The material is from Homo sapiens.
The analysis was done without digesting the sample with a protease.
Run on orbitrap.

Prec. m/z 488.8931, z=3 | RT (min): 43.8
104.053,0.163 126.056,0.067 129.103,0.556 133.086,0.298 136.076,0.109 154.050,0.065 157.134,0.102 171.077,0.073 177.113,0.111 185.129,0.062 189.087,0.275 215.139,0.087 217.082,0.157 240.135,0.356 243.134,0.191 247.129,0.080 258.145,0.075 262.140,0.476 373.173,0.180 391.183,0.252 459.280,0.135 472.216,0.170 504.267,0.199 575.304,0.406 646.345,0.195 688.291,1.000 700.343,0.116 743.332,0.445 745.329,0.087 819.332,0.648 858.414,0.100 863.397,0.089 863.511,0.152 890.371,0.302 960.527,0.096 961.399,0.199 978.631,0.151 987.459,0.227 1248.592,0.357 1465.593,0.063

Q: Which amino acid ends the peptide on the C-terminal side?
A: Residue: aspartate (D).

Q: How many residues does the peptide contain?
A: Length: 13 residues.

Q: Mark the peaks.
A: M immonium 104.053; AL-CO internal 157.134; AL internal 185.129; a2 189.087; LE-CO internal 215.139; b2 217.082; EK-H2O internal 240.135; LE internal 243.134; EK internal 258.145; y2 262.140; y3-H2O 373.173; y3 391.183; ARED internal 472.216; y4 504.267; y5 575.304; y6 646.345; b6 688.291; b7 819.332; b8 890.371; b9 961.399; y11 1248.592

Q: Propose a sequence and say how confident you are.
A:
1) SEAREDMAALEKD (0.99)